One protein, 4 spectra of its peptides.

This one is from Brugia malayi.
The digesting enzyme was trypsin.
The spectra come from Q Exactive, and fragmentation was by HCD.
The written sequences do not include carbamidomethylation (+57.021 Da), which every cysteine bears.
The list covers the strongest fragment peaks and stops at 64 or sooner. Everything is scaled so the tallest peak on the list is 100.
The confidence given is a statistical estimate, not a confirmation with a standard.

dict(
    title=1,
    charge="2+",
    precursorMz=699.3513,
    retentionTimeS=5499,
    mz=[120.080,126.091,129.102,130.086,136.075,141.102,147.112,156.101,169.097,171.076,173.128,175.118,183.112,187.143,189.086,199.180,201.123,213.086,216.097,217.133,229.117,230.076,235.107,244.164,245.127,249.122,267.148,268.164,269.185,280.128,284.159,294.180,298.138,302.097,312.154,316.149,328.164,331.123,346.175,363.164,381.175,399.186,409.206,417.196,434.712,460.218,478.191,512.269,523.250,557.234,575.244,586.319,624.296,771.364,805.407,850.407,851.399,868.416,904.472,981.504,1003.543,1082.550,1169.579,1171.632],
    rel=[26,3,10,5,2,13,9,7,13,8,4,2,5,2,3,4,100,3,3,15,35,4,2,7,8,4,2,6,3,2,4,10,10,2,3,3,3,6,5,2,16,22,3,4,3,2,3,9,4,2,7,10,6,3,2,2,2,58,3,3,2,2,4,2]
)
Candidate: DISTIPFTNDFK
P(correct): 99%
Assignments:
- 147.11: y1
- 294.18: y2
- 409.21: y3
- 523.25: y4
- 624.30: y5
- 771.36: y6
- 868.42: y7
- 434.71: y7(2+)
- 981.50: y8
- 1082.55: y9
- 1169.58: y10
- 229.12: b2
- 316.15: b3
- 417.20: b4
- 129.10: y1-H2O
- 130.09: y1-NH3
- 850.41: y7-H2O
- 298.14: b3-H2O
- 399.19: b4-H2O
- 512.27: b5-H2O
- 201.12: a2
- 171.08: int. ST-H2O
- 189.09: int. ST
- 216.10: int. TN
- 217.13: int. PF-CO
- 230.08: int. ND
- 245.13: int. PF
- 249.12: int. FT
- 328.16: int. PFT-H2O
- 331.12: int. TND
- 346.18: int. PFT
- 363.16: int. FTN
- 460.22: int. PFTN
- 478.19: int. FTND
- 575.24: int. PFTND
- 120.08: imm F

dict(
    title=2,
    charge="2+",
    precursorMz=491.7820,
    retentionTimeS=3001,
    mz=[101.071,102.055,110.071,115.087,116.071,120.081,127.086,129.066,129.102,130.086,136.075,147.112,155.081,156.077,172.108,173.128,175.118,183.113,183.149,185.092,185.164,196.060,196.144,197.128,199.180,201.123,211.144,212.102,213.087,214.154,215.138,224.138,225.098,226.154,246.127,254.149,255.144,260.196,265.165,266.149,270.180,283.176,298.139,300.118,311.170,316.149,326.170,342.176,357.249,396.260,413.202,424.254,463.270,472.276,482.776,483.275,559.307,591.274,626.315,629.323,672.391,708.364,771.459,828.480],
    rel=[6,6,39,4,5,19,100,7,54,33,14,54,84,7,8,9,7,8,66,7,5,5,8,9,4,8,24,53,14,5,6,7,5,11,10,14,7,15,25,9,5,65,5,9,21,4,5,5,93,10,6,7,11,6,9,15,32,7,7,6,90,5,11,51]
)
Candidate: GPGVLSDPIK
P(correct): 99%
Assignments:
- 147.11: y1
- 260.20: y2
- 357.25: y3
- 472.28: y4
- 559.31: y5
- 672.39: y6
- 771.46: y7
- 828.48: y8
- 463.27: y9(2+)
- 155.08: b2
- 212.10: b3
- 311.17: b4
- 424.25: b5
- 626.32: b7
- 129.10: y1-H2O
- 130.09: y1-NH3
- 127.09: a2
- 283.18: a4
- 396.26: a5
- 482.78: p-H2O(2+)
- 173.13: int. LS-CO
- 183.11: int. LS-H2O
- 183.15: int. PI-CO
- 185.09: int. DP-CO
- 201.12: int. LS
- 211.14: int. PI
- 213.09: int. DP
- 254.15: int. PGV
- 270.18: int. GVL
- 298.14: int. LSD-H2O
- 300.12: int. SDP
- 316.15: int. LSD
- 326.17: int. DPI
- 413.20: int. LSDP

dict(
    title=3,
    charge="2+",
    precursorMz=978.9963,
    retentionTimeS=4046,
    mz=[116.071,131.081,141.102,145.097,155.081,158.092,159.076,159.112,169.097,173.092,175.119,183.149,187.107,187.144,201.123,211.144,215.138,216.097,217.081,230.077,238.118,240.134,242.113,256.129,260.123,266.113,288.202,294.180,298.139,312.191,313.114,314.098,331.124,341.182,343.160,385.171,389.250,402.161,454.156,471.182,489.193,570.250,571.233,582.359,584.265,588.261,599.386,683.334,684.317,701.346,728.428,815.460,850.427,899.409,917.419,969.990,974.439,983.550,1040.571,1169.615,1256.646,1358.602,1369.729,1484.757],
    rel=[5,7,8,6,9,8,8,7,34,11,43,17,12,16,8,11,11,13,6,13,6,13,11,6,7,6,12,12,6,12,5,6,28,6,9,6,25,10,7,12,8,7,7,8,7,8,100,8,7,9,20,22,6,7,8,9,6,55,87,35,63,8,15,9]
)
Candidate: VSATNDLSEGPASEPITIR
P(correct): 99%
Assignments:
- 175.12: y1
- 288.20: y2
- 389.25: y3
- 599.39: y5
- 728.43: y6
- 815.46: y7
- 983.55: y9
- 1040.57: y10
- 1169.62: y11
- 1256.65: y12
- 1369.73: y13
- 1484.76: y14
- 850.43: y16(2+)
- 187.11: b2
- 588.26: b6
- 701.35: b7
- 917.42: b9
- 974.44: b10
- 1358.60: b14
- 158.09: y1-NH3
- 582.36: y5-NH3
- 169.10: b2-H2O
- 240.13: b3-H2O
- 341.18: b4-H2O
- 570.25: b6-H2O
- 571.23: b6-NH3
- 683.33: b7-H2O
- 684.32: b7-NH3
- 899.41: b9-H2O
- 159.11: a2
- 969.99: p-H2O(2+)
- 131.08: int. SA-CO
- 145.10: int. AT-CO
- 155.08: int. GP
- 159.08: int. SA
- 173.09: int. AT
- 183.15: int. PI-CO
- 187.14: int. IT-CO
- 201.12: int. LS
- 211.14: int. PI
- 215.14: int. IT
- 216.10: int. TN
- 217.08: int. SE
- 230.08: int. ND
- 238.12: int. PAS-H2O
- 242.11: int. SAT-H2O
- 256.13: int. PAS
- 260.12: int. SAT
- 294.18: int. PIT-H2O
- 312.19: int. PIT
- 313.11: int. TND-H2O
- 331.12: int. TND
- 343.16: int. NDL
- 385.17: int. PASE
- 402.16: int. ATND

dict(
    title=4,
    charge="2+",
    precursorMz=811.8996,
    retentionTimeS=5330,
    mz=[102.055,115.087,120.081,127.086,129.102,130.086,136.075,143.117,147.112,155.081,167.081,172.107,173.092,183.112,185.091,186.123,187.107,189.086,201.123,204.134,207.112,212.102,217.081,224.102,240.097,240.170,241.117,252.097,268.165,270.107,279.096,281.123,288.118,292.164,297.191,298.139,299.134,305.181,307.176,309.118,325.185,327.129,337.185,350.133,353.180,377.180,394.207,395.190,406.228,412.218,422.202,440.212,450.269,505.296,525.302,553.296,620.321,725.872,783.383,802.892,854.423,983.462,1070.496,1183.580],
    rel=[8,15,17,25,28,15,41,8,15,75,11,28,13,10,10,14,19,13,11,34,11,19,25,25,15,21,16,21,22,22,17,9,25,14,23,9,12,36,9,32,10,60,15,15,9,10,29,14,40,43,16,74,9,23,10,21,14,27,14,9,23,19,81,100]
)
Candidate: DGPGIISEAYDVTTGK
P(correct): 99%
Assignments:
- 147.11: y1
- 204.13: y2
- 305.18: y3
- 406.23: y4
- 505.30: y5
- 620.32: y6
- 783.38: y7
- 854.42: y8
- 983.46: y9
- 1070.50: y10
- 1183.58: y11
- 725.87: y14(2+)
- 270.11: b3
- 327.13: b4
- 440.21: b5
- 553.30: b6
- 129.10: y1-H2O
- 130.09: y1-NH3
- 186.12: y2-H2O
- 187.11: y2-NH3
- 252.10: b3-H2O
- 309.12: b4-H2O
- 422.20: b5-H2O
- 299.13: a4
- 412.22: a5
- 525.30: a6
- 802.89: p-H2O(2+)
- 127.09: int. GP-CO
- 155.08: int. GP
- 183.11: int. IS-H2O
- 189.09: int. SE-CO
- 201.12: int. IS
- 212.10: int. GPG
- 217.08: int. SE
- 268.17: int. PGI
- 279.10: int. YD
- 288.12: int. SEA
- 325.19: int. GPGI
- 350.13: int. AYD
- 102.06: imm E
- 136.08: imm Y

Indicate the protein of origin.
Uncharacterized protein (Bma-dig-1, A0A4E9F4E4).